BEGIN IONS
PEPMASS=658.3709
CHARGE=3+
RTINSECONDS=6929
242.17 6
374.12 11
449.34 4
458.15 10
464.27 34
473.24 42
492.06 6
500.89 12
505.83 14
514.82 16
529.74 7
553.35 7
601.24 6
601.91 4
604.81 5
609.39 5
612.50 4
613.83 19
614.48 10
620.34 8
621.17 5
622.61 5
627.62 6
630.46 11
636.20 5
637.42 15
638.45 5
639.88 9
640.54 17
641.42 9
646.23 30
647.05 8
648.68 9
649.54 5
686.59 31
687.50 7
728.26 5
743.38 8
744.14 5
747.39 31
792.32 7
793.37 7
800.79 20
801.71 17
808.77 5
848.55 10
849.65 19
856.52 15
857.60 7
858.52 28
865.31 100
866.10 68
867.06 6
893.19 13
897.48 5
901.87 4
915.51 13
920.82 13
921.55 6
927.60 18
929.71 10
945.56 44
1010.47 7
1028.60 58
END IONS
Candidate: [+57.0215]-ISLSIKDTLPTPFENIK
Confidence: 80%
Precursor neutral mass: 1972.091 Da
What each peak is: y2-H2O = 242.17 | y3 = 374.12 | b4 or b8^2 = 458.15 | y8-H2O^2 = 464.27 | y8^2 = 473.24 | b9-H2O^2 = 505.83 | b9^2 = 514.82 | b5-H2O = 553.35 | b11^2 = 613.83 | y6 = 747.39 | b14^2 = 800.79 | y7 = 848.55 | y15^2 = 858.52 | y16-H2O^2 = 893.19 | b8-H2O = 897.48 | b8 = 915.51 | y8 = 945.56 | b9 = 1028.60

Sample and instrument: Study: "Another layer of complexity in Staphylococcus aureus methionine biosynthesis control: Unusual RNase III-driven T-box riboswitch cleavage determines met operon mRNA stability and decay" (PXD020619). Sample origin: Staphylococcus aureus subsp. aureus str. Newman. The sample: strain: Newman; material: cells; medium: chemically defined medium without methionine; treatment: methionine addition after methionine deprivation; dose: 10 mM methionine; time: 60 min after methionine addition; method: Orbitrap Elite, label-free. Proteolysis: trypsin. Tandem mass spectra were obtained by CID. The fragment scans are low resolution (about ±0.5 m/z).